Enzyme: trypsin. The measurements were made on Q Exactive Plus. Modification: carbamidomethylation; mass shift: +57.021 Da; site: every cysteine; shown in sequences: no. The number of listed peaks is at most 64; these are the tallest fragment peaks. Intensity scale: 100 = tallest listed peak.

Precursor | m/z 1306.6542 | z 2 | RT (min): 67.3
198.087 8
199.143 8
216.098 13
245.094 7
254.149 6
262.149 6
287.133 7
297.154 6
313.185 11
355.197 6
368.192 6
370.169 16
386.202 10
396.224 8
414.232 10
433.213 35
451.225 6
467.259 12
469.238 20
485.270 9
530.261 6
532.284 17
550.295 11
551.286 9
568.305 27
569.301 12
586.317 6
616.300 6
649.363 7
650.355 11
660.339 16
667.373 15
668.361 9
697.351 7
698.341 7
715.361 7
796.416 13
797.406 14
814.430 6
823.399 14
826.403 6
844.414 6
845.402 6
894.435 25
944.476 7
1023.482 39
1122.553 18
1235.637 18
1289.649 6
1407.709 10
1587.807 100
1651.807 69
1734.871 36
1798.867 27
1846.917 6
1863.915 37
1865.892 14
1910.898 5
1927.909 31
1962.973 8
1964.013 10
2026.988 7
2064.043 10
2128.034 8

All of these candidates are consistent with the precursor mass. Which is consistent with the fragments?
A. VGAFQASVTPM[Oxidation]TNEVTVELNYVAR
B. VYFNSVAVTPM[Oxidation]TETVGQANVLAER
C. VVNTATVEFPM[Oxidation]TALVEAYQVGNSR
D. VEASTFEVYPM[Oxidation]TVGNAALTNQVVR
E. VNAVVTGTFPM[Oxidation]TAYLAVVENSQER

Final answer: C, VVNTATVEFPM[Oxidation]TALVEAYQVGNSR. Matched fragment ions of the b and y series: 0 for A, 0 for B, 22 for C, 0 for D and 0 for E.

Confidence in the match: 99%
Fragment ions: int NT-H2O 198.087, b2 199.143, int NT 216.098, int PM[Oxidation] 245.094, y2 262.149, int NTA 287.133, b3 313.185, int VNTA 386.202, b4-H2O 396.224, b4 414.232, y4 433.213, b5-H2O 467.259, b5 485.270, int PM[Oxidation]TAL 530.261, y5 532.284, b6-H2O 568.305, b6 586.317, y6 660.339, b7-H2O 667.373, b7-NH3 668.361, b8-H2O 796.416, b8-NH3 797.406, b8 814.430, y7 823.399, y15++ 826.403, y8 894.435, b9-NH3 944.476, y9 1023.482, y10 1122.553, y11 1235.637, y12-NH3 1289.649, y13 1407.709, y15-CH4SO 1587.807, y15 1651.807, y16-CH4SO 1734.871, y16 1798.867, y17-CH4SO 1863.915, y17-NH3 1910.898, y17 1927.909, y18-CH4SO 1962.973, y18 2026.988, y19 2128.034